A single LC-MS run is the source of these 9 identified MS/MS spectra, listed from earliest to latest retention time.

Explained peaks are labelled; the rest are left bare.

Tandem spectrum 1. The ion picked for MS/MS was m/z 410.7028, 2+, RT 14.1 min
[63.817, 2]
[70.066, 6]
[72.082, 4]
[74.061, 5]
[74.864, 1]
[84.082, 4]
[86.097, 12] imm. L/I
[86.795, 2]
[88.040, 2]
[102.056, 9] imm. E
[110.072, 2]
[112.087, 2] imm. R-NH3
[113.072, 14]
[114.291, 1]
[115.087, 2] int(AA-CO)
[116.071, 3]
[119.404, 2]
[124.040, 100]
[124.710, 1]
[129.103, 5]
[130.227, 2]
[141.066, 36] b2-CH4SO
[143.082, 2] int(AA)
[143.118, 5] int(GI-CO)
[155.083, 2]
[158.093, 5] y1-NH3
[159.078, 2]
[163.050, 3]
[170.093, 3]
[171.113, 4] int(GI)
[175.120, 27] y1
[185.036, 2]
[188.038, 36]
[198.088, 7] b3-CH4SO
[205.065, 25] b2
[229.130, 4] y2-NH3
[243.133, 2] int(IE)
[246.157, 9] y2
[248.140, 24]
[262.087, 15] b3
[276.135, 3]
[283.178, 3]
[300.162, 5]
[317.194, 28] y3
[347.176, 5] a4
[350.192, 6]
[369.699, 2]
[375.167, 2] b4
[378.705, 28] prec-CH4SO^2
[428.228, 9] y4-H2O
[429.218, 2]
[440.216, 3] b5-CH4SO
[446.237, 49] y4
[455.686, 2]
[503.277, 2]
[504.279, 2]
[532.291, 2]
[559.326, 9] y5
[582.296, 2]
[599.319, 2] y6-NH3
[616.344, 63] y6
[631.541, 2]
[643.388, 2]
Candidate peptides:
1) GM[Oxidation]GIEAAR, probability 0.99
PTMs: oxidation on M2 | Chemical formula: C32H57N11O12S | Calculated monoisotopic mass: 819.3909 Da | Matched intensity: 58%

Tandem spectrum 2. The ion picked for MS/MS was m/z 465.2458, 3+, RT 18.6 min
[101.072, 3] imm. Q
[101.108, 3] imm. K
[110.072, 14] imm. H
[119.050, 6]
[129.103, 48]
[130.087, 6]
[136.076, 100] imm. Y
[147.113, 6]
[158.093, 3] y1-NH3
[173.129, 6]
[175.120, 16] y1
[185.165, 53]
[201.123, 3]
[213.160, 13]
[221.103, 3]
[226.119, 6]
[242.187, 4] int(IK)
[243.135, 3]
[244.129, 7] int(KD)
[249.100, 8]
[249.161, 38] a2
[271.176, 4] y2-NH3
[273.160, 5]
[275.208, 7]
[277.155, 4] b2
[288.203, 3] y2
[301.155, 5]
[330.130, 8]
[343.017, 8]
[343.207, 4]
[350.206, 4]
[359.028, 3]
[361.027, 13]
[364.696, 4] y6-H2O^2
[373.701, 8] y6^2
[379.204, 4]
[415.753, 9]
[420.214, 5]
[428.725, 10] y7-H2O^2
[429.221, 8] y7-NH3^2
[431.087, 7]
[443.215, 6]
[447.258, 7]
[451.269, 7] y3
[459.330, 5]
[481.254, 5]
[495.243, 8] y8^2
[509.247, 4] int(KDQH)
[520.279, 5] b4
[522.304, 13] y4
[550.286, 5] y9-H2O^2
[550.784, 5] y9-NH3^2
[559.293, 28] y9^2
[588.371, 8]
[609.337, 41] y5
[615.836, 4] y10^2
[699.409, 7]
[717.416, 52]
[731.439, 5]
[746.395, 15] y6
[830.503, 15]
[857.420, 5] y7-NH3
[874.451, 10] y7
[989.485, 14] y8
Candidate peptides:
1) YIKDQHSAYLR, probability 0.99
PTMs: none | Chemical formula: C63H96N18O18 | Calculated monoisotopic mass: 1392.7150 Da | Matched intensity: 53%
Probable second peptide in the scan: VIEEALKK, 2+, precursor 465.29. Ions: y1 147.113, b2 213.160, y2 275.208, y4 459.330, y5 588.371, y6 717.416, y7 830.503

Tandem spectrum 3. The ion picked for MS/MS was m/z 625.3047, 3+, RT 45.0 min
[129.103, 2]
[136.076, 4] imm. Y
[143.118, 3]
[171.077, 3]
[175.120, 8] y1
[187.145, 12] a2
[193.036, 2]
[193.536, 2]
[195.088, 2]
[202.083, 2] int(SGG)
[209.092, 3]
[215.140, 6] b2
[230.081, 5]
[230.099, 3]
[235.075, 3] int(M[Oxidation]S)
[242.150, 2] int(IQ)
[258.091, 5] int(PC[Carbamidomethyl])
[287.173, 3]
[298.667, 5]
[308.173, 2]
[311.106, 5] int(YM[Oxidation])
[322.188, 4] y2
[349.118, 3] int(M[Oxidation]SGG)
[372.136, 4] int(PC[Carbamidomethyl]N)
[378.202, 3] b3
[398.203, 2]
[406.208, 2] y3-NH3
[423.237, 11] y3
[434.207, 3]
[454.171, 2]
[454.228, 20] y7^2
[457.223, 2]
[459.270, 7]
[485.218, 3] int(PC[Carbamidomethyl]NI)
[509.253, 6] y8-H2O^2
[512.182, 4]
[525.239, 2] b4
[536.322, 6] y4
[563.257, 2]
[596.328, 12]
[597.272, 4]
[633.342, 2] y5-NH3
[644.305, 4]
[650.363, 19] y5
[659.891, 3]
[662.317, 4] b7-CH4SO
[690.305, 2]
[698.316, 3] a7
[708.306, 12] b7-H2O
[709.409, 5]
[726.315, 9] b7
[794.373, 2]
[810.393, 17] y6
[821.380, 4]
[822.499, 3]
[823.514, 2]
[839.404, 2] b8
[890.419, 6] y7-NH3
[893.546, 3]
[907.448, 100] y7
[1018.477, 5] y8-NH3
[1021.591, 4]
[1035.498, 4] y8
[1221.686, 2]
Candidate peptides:
1) TLYM[Oxidation]SGGIQPC[Carbamidomethyl]NITFR, probability 0.99
PTMs: oxidation on M4 and carbamidomethylation on C11 | Chemical formula: C81H128N22O25S2 | Calculated monoisotopic mass: 1872.8862 Da | Matched intensity: 74%

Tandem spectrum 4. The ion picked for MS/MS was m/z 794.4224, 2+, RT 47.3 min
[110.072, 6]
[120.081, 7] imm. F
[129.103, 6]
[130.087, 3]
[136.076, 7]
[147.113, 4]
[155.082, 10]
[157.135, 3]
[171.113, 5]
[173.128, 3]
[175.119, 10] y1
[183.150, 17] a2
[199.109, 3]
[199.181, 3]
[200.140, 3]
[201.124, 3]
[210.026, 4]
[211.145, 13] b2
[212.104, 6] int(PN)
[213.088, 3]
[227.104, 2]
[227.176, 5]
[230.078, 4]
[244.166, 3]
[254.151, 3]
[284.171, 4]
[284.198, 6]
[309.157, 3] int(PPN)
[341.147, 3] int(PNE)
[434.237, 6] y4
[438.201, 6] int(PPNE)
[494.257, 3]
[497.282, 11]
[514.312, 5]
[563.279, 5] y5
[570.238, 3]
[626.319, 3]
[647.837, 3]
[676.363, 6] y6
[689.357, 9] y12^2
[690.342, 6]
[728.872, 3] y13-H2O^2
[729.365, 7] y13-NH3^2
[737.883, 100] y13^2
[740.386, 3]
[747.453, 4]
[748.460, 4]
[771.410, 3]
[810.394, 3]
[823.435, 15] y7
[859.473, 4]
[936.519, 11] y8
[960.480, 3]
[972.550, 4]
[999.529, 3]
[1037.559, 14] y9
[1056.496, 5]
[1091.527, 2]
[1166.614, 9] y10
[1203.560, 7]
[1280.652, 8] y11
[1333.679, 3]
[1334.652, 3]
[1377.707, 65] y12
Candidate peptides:
1) LPPNETLFLESTAR, probability 0.99
PTMs: none | Chemical formula: C71H114N18O23 | Calculated monoisotopic mass: 1586.8304 Da | Matched intensity: 64%

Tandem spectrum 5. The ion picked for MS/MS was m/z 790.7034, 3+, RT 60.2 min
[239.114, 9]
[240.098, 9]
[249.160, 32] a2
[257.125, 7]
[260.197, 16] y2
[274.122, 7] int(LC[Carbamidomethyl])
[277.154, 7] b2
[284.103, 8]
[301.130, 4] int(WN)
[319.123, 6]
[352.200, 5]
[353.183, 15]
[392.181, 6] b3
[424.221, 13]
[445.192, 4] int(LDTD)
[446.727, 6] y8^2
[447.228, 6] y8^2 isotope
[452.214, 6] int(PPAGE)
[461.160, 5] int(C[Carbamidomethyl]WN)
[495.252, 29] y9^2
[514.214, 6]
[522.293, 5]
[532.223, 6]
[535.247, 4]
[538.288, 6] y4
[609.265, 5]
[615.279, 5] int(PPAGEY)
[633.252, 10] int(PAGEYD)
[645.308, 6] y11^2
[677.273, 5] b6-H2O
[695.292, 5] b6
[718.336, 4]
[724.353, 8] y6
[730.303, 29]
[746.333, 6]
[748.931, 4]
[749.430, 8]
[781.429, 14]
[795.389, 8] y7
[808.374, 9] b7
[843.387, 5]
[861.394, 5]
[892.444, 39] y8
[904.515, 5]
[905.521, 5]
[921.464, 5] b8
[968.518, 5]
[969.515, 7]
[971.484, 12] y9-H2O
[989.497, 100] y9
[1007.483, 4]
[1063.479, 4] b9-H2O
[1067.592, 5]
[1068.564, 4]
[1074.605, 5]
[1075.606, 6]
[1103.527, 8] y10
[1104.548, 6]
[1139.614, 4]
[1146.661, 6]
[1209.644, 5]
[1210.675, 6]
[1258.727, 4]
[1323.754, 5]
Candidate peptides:
1) YLDTDSILC[Carbamidomethyl]WNPPAGEYDLK, probability 0.99
PTMs: carbamidomethylation on C9 | Chemical formula: C107H156N24O35S | Calculated monoisotopic mass: 2369.0886 Da | Matched intensity: 58%

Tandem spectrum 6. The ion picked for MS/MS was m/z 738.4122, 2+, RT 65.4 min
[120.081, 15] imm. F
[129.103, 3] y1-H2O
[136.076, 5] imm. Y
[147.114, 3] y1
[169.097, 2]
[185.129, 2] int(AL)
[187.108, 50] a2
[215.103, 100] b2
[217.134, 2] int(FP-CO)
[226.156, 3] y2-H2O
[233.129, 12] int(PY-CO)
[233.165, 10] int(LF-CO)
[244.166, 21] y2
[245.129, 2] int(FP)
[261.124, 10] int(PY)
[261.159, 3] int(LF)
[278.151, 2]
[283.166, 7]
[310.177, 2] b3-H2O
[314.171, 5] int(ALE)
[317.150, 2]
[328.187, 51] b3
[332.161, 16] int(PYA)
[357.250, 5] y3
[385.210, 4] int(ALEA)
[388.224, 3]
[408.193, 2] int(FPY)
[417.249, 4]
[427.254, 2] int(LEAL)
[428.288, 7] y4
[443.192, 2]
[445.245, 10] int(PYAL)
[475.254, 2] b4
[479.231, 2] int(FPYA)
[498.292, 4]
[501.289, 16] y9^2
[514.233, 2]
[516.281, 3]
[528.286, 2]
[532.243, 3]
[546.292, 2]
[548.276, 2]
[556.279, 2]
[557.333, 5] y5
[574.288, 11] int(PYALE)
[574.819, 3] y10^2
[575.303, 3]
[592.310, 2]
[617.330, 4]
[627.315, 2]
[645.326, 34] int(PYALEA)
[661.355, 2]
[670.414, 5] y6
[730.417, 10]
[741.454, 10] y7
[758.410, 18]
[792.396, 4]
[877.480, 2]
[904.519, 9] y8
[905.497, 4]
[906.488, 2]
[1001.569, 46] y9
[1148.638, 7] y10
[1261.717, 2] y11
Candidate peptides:
1) DVLFPYALEALPK, probability 0.99
PTMs: none | Chemical formula: C72H110N14O19 | Calculated monoisotopic mass: 1474.8072 Da | Matched intensity: 84%

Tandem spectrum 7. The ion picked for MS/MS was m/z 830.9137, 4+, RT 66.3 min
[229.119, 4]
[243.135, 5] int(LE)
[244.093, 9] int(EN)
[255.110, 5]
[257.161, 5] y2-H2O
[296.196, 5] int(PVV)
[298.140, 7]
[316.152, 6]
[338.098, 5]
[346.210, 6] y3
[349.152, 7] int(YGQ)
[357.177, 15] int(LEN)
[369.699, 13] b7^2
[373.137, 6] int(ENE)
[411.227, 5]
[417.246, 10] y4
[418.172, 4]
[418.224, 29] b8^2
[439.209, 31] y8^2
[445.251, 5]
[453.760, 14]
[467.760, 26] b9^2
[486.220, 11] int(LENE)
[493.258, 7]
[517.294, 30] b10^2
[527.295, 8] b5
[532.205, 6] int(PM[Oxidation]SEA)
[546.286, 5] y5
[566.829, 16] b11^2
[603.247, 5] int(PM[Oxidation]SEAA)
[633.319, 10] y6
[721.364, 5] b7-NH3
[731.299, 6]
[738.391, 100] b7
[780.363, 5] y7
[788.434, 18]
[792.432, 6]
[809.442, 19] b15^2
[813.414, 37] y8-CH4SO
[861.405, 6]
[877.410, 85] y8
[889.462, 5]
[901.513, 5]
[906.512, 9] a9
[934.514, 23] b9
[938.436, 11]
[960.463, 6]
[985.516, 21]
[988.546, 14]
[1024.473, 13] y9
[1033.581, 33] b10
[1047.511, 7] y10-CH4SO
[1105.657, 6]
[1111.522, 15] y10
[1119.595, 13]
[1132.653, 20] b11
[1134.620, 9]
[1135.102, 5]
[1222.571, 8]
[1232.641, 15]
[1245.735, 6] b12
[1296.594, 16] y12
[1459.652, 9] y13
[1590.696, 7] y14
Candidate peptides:
1) AAIRDPNPVVVLENELMYGQSFPM[Oxidation]SEAAQK, probability 0.99
PTMs: oxidation on M24 | Chemical formula: C145H230N38O47S2 | Calculated monoisotopic mass: 3319.6217 Da | Matched intensity: 75%

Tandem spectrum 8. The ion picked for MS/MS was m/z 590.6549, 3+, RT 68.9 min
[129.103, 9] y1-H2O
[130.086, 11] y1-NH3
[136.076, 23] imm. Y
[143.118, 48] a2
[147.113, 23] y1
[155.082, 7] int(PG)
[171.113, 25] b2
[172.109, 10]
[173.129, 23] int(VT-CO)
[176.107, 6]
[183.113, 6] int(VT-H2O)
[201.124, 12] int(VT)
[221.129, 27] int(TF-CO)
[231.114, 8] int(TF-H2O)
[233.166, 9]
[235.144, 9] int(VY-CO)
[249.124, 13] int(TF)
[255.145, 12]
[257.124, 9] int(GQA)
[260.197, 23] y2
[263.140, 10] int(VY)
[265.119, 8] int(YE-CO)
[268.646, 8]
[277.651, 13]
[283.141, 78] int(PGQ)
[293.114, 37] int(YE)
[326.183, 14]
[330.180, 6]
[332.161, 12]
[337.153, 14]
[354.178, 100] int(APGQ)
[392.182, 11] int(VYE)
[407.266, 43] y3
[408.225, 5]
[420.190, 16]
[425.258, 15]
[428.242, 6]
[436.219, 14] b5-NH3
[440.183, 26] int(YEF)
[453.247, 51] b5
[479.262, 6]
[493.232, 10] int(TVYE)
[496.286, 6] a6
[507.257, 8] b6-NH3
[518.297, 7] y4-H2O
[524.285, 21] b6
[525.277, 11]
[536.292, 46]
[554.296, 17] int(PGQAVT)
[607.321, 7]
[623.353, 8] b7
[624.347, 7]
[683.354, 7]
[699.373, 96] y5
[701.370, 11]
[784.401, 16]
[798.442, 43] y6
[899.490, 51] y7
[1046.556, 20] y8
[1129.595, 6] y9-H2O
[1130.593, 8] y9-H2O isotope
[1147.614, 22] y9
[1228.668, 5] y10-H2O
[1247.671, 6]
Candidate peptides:
1) VAPGQAVTFTVYEFLK, probability 0.99
PTMs: none | Chemical formula: C85H128N18O23 | Calculated monoisotopic mass: 1768.9400 Da | Matched intensity: 79%

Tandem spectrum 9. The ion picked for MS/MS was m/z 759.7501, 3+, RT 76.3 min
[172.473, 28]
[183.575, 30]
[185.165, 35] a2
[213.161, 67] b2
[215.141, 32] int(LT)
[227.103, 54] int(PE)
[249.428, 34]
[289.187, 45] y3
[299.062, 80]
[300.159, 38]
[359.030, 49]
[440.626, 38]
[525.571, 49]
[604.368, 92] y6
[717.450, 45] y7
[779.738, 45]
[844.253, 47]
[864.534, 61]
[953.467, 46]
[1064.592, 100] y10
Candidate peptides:
1) VLFSTPVPESGVAEFLTTLAAK, probability 0.90
PTMs: none | Chemical formula: C106H169N23O32 | Calculated monoisotopic mass: 2276.2304 Da | Matched intensity: 46%

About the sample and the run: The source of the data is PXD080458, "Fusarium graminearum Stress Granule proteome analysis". The sample was obtained from Fusarium graminearum. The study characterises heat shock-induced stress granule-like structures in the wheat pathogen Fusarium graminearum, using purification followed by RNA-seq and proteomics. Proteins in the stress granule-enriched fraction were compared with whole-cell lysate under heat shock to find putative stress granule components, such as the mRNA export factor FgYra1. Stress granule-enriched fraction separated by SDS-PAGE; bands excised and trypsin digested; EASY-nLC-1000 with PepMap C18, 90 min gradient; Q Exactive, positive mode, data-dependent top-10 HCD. Experimental condition: extract: stress granule-enriched fraction. The proteins underwent trypsin digestion. Which instrument? Q Exactive.